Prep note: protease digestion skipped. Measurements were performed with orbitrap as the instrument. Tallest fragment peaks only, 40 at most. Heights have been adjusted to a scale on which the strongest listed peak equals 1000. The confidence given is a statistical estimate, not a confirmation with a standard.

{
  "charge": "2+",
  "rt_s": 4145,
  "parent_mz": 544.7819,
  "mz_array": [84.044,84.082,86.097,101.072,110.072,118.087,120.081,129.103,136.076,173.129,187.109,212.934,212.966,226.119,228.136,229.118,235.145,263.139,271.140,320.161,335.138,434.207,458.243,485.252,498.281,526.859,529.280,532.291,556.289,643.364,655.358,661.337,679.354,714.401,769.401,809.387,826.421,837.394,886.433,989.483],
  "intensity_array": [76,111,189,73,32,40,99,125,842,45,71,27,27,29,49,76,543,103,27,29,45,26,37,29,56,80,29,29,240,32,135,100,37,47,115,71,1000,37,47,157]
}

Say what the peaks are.
- 485.252: y3
- 556.289: y4
- 655.358: y5
- 769.401: y6
- 826.421: y7
- 989.483: y8
- 263.139: b2
- 320.161: b3
- 434.207: b4
- 235.145: a2
- 271.140: internal GNV
- 335.138: internal YGN
- 120.081: Imm-F
- 136.076: Imm-Y

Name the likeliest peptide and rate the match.
VYGNVARYF
Chance of being right: 99%